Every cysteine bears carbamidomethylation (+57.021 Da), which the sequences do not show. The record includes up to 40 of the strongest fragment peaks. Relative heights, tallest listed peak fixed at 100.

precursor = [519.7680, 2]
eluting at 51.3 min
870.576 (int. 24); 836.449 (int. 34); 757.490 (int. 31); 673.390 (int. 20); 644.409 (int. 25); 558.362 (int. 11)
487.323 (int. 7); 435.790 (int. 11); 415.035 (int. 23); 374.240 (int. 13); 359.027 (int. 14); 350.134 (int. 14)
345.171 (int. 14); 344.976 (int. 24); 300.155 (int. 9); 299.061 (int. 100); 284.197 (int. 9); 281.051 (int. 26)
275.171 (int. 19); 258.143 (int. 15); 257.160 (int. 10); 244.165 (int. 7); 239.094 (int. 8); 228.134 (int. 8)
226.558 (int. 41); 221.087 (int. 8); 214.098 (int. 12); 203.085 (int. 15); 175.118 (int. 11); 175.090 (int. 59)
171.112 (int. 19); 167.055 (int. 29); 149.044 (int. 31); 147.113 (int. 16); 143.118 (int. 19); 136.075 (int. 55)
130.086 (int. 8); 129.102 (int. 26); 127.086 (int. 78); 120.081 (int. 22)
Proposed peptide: AMYDALVQK (high)
Modified residues: none
Chemical formula: C46H75N11O14S
Share of listed intensity explained: 38%
Backbone bonds with an ion: 7 of 8
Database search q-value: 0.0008
Protein: SLH domain-containing protein (CBS1_03115, A0ABX5QR65)
Species: Fervidobacterium changbaicum
Peak identities:
y1+ 147.113
y2+ 275.171
y3+ 374.240
y4+ 487.323
y4++ 244.165
y5+ 558.362
y6+ 673.390
y7+ 836.449
b2+ 203.085
y1-H2O+ 129.102
y1-NH3+ 130.086
y2-H2O+ 257.160
y2-NH3+ 258.143
a2+ 175.090
internal ALV 284.197
internal DAL 300.155
internal YDA 350.134
imm Y 136.075

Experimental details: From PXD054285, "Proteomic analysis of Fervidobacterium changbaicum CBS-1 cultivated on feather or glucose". Taxonomy: Fervidobacterium changbaicum. Recorded for this sample: strain: CBS-1; genome: CP026721. Proteins were proteolysed with trypsin. The instrument used was Orbitrap Exploris 480.